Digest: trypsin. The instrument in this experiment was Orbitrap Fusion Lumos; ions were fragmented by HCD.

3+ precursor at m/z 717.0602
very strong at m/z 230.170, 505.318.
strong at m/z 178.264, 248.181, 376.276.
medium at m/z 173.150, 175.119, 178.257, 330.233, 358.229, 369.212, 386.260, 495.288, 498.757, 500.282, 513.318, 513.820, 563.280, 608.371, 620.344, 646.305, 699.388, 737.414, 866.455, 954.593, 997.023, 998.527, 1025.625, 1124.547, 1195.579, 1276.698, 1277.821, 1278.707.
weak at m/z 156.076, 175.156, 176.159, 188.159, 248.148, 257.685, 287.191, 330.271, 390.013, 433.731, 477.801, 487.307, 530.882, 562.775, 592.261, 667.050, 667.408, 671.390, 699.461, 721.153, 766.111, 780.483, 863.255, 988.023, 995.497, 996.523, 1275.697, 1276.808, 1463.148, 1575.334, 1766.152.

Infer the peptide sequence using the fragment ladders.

A precursor at m/z 717.0602 with charge 3+ means a neutral mass of 2148.159 Da.

Stepping through the y ions from the C-terminus, beginning from water plus a proton (19.018):
y1 175.119: +156.101 = R
y ion 500.282: +325.163 = a gap (residues unknown)
y ion 954.593: +454.311 = possibly K(+229.16) + P (order not shown)
y ion 1025.625: +71.032 = A
Delta mass, final y ion to intact peptide (MH+): 1123.54 = a gap (residues unknown)

b fragments, read from the N-terminus, starting with one proton (1.007):
b1 287.191: +286.184 = G with the terminal +229.16
b2 358.229: +71.038 = A
b3 495.288: +137.059 = H
b4 608.371: +113.083 = L/I
b5 737.414: +129.043 = E
b6 866.455: +129.041 = E
b7 995.497: +129.042 = E
b8 1124.547: +129.050 = E
b9 1195.579: +71.032 = A

These steps get as far as [TMT6plex]-GAHLEEEEA<gap 454.311><gap 325.163>R, leaving the gaps open. I and L are not distinguished.

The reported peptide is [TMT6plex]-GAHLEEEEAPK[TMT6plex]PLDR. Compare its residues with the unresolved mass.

PK[TMT6plex] weighs 454.311, for the gap of 454.311.
PLD weighs 325.164, for the gap of 325.163.
Total: 2148.158 Da calculated, 2148.159 Da from the precursor.

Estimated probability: 99%
Identified fragments: 175.119 is y1 | 230.170 is whole tag | 248.148 is b3²⁺ | 287.191 is b1 | 330.233 is a2 | 358.229 is b2 | 369.212 is b5²⁺ | 433.731 is b6²⁺ | 477.801 is y6²⁺ | 495.288 is b3 | 500.282 is y4 | 513.318 is y7²⁺ | 513.820 is y7²⁺ 13C | 562.775 is b8²⁺ | 608.371 is b4 | 737.414 is b5 | 780.483 is int PK[TMT6plex]PLD | 866.455 is b6 | 954.593 is y6 | 988.023 is b14²⁺ | 995.497 is b7 | 1025.625 is y7 | 1124.547 is b8 | 1195.579 is b9